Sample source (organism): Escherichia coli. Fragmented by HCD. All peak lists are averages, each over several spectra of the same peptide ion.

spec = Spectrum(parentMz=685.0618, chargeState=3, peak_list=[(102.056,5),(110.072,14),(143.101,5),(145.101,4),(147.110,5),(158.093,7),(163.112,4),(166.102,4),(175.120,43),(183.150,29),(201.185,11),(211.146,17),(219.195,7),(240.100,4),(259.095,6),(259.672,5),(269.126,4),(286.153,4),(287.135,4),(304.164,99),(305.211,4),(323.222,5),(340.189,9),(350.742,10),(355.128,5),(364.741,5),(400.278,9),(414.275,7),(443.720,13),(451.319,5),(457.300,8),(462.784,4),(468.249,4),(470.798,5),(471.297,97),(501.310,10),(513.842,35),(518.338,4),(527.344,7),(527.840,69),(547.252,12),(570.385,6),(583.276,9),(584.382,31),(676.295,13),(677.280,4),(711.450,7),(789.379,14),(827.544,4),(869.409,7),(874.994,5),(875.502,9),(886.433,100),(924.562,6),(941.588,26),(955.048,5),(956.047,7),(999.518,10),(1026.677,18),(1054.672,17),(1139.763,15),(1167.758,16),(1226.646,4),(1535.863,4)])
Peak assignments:
mz,ion
886.433,y7
304.164,y2
471.297,b6 2+
527.840,b7 2+
175.120,y1
584.382,b8 2+
183.150,internal-PI-CO
941.588,b6
1026.677,a7
1054.672,b7
211.146,internal-PI
1167.758,b8
1139.763,a8
789.379,y6
676.295,y5
443.720,y7 2+
547.252,y4
501.310,b2-NH3
999.518,y8
583.276,internal-PLEQD
340.189,internal-PLE
711.450,b4-NH3
158.093,y1-NH3
869.409,y7-NH3
414.275,b5 2+
924.562,b6-NH3
259.672,b2 2+
364.741,b4 2+
102.056,imm. E
287.135,y2-NH3
305.211,whole tag
286.153,y2-H2O
518.338,b2
1535.863,y13
1226.646,y10
827.544,b5
462.784,b6-NH3 2+
468.249,internal-PLEQ
Rank 1: (itraq8)-GRPIVNLLPLEQDER
Probability: 99%
Source protein: DNA gyrase subunit A (gyrA, P0AES4)
Protein positions: 616-630